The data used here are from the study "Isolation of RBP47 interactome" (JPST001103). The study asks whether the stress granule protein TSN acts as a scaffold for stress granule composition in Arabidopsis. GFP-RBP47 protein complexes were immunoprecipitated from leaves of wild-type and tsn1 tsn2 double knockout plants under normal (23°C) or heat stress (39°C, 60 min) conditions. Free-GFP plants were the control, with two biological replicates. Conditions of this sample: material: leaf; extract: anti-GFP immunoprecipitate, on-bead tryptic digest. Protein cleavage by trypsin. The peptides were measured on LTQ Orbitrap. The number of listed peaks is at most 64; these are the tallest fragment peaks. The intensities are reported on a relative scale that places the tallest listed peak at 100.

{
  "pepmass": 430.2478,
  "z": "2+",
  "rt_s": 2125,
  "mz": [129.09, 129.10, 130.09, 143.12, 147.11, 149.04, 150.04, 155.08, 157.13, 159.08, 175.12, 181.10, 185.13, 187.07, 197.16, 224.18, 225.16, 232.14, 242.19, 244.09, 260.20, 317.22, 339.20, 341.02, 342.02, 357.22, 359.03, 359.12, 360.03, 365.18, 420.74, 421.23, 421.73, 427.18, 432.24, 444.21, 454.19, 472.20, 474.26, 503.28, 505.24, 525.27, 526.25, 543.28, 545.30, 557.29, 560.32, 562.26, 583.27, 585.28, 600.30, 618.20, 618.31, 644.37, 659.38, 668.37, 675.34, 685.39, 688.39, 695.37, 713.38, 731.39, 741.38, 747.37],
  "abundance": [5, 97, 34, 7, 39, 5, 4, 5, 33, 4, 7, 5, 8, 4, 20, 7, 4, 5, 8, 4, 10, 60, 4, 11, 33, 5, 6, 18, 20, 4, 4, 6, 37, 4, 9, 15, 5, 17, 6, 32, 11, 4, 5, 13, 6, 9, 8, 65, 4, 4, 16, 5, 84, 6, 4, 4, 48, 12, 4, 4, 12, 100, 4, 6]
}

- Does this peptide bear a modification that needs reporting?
  No reportable modification.

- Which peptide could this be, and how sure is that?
  KLDNELK (near certain)

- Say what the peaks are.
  {"y6": 731.39, "y1-H2O": 129.10, "y5": 618.31, "y1": 147.11, "parent-NH3^2+": 421.73, "y1-NH3": 130.09, "y4": 503.28, "int DNE": 359.12, "int LDNE": 472.20, "b5": 600.30, "a6": 685.39, "b6": 713.38, "y2": 260.20, "b2": 242.19, "b2-H2O": 224.18, "b3": 357.22, "b5-NH3": 583.27, "b3-H2O": 339.20, "b2-NH3": 225.16, "b6-H2O": 695.37}

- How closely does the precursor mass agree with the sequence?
  Theoretical m/z 430.2478; mass error 0.0 ppm.